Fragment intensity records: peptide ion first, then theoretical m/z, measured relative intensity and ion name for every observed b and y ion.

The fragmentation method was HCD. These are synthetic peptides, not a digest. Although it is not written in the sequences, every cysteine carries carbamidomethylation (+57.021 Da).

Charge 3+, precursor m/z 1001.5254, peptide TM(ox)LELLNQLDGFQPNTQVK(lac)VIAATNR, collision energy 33
175.119 (64) y1; 249.090 (28) b2; 289.162 (12) y2; 362.174 (19) b3; 390.210 (25) y3
461.247 (39) y4; 491.217 (20) b4; 532.284 (76) y5; 604.301 (28) b5; 645.368 (69) y6
717.385 (18) b6; 742.415 (24) y13^2; 744.436 (50) y7; 944.552 (94) y8; 959.487 (19) b8
1043.621 (58) y9; 1171.679 (29) y10; 1187.598 (11) b10; 1272.727 (34) y11; 1483.823 (100) y13

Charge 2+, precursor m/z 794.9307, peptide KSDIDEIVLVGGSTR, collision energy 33
175.119 (27) y1; 216.134 (15) b2; 276.167 (2) y2; 331.161 (33) b3; 363.199 (4) y3
420.220 (11) y4; 444.245 (14) b4; 477.242 (69) y5; 559.272 (23) b5; 576.310 (42) y6
688.315 (18) b6; 689.394 (65) y7; 788.462 (100) y8; 801.399 (22) b7; 900.467 (20) b8
901.547 (52) y9; 1013.551 (11) b9; 1030.589 (61) y10; 1112.620 (10) b10; 1145.616 (89) y11
1258.700 (32) y12; 1373.727 (33) y13; 1460.759 (60) y14

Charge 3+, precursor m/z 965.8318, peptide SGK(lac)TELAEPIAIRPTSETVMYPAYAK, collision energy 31
145.061 (4) b2; 147.113 (15) y1; 173.092 (1) b3^2; 218.150 (19) y2; 345.177 (100) b3
381.213 (23) y3; 422.207 (1) y7^2; 446.225 (25) b4; 452.250 (4) y4; 493.245 (1) b9^2
549.303 (71) y5; 575.267 (15) b5; 585.306 (1) b11^2; 688.351 (11) b6; 712.366 (14) y6
759.388 (7) b7; 807.403 (9) y14^2; 843.407 (8) y7; 862.465 (1) b16^2; 863.945 (2) y15^2
888.431 (5) b8; 899.464 (8) y16^2; 926.986 (1) b17^2; 942.475 (3) y8; 956.006 (2) y17^2
985.484 (1) b9; 1004.532 (67) y18^2; 1043.523 (3) y9; 1069.054 (27) y19^2; 1092.564 (1) b20^2
1098.568 (1) b10; 1104.572 (47) y20^2; 1161.114 (25) y21^2; 1169.605 (1) b11; 1172.566 (1) y10
1225.635 (16) y22^2; 1276.159 (27) y23^2; 1282.689 (1) b12; 1376.217 (1) y24^2; 1438.790 (1) b13
1457.698 (3) y13; 1613.799 (1) y14; 1726.883 (1) y15; 1797.920 (1) y16; 1852.965 (1) b17
1911.004 (1) y17

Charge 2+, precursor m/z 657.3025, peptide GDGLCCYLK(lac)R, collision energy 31
173.056 (41) b2; 175.119 (100) y1; 230.077 (75) b3; 343.161 (17) b4; 375.235 (49) y2
488.319 (32) y3; 651.382 (49) y4; 663.223 (1) b6; 811.413 (4) y5; 971.444 (5) y6

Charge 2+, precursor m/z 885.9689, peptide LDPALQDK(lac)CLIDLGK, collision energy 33
147.113 (33) y1; 204.134 (75) y2; 229.118 (40) b2; 317.218 (64) y3; 326.171 (37) b3
397.208 (57) b4; 432.245 (100) y4; 510.292 (33) b5; 545.329 (28) y5; 613.808 (8) b10^2
638.351 (9) b6; 658.413 (28) y6; 953.494 (9) b8

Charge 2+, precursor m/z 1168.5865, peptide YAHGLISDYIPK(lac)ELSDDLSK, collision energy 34
147.113 (17) y1; 234.145 (34) y2; 347.229 (20) y3; 372.167 (55) b3; 429.188 (40) b4
462.256 (15) y4; 542.272 (69) b5; 577.283 (10) y5; 655.356 (38) b6; 664.315 (36) y6
777.399 (21) y7; 857.415 (38) b8; 906.441 (15) y8; 1020.479 (37) b9; 1106.558 (10) y9
1133.563 (38) b10; 1203.610 (100) y10; 1681.817 (16) y14

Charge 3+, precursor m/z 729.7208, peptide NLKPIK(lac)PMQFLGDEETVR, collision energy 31
175.119 (27) y1; 228.134 (22) b2; 274.187 (3) y2; 356.229 (5) b3; 375.235 (13) y3
383.745 (19) b6^2; 432.271 (21) b7^2; 459.730 (2) y8^2; 497.791 (1) b8^2; 504.278 (10) y4
533.264 (1) y9^2; 561.821 (5) b9^2; 566.366 (8) b5; 597.293 (2) y10^2; 633.320 (22) y5
635.355 (11) b10^2; 662.814 (1) y11^2; 691.897 (1) b11^2; 711.340 (7) y12^2; 720.408 (1) b12^2
748.347 (15) y6; 766.482 (47) b6; 805.369 (100) y7; 811.398 (1) y13^2; 863.535 (1) b7
918.453 (44) y8; 980.514 (2) y16^2; 994.575 (8) b8; 1065.521 (48) y9; 1122.634 (4) b9
1193.580 (18) y10; 1269.702 (2) b10; 1324.620 (3) y11; 1421.673 (9) y12; 1621.789 (1) y13

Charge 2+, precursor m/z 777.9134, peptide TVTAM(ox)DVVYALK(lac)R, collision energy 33
175.119 (40) y1; 201.123 (100) b2; 677.855 (9) y11^2; 833.407 (9) b8; 996.471 (24) b9
1067.508 (28) b10; 1182.619 (15) y9

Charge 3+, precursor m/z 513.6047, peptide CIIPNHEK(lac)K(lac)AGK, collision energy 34
147.113 (19) y1; 204.134 (20) y2; 275.171 (16) y3; 471.256 (33) y7^2; 475.287 (10) y4
528.278 (21) y8^2; 576.804 (100) y9^2; 633.346 (41) y10^2; 675.404 (17) y5; 804.446 (20) y6
941.505 (26) y7; 1055.548 (14) y8; 1152.601 (13) y9

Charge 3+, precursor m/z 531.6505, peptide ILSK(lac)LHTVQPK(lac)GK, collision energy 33
147.113 (12) y1; 204.134 (27) y2; 227.175 (19) b2; 251.155 (6) y4^2; 314.207 (2) b3
404.250 (8) y3; 483.772 (17) y8^2; 501.303 (77) y4; 514.324 (2) b4; 540.314 (9) y9^2
629.362 (8) y5; 640.372 (11) y10^2; 683.888 (100) y11^2; 728.430 (12) y6; 740.430 (43) y12^2
829.478 (31) y7; 966.537 (32) y8; 1079.621 (13) y9

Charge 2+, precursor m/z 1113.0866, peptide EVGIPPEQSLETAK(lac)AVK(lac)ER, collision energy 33
175.119 (21) y1; 229.118 (3) b2; 286.140 (15) b3; 304.162 (3) y2; 504.278 (7) y3
603.346 (6) y4; 674.383 (8) y5; 865.452 (5) y14^2; 874.499 (9) y6; 913.978 (100) y15^2
945.536 (7) y7; 1046.584 (14) y8; 1175.627 (12) y9; 1288.711 (7) y10; 1375.743 (17) y11
1503.801 (6) y12; 1632.844 (5) y13; 1729.897 (6) y14; 1826.949 (22) y15

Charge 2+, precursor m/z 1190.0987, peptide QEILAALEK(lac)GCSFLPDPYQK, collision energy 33
147.113 (5) y1; 258.108 (35) b2; 275.171 (19) y2; 371.193 (31) b3; 438.235 (9) y3
484.277 (5) b4; 535.287 (100) y4; 555.314 (6) b5; 626.351 (6) b6; 650.314 (3) y5
739.435 (1) b7; 747.367 (54) y6; 860.451 (10) y7; 1007.520 (3) y8; 1094.552 (4) y9
1311.604 (2) y11; 1511.720 (1) y12

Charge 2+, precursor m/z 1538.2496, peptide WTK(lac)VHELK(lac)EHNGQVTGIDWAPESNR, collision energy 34
175.119 (12) y1; 376.194 (24) y3; 488.250 (16) b3; 602.289 (66) y5; 673.326 (17) y6
853.420 (37) b6; 859.406 (100) y7; 966.504 (15) b7; 1245.094 (12) y21^2; 1245.586 (38) y11
1432.722 (14) b10; 1529.734 (27) y14; 1643.777 (18) y15; 1909.879 (16) y17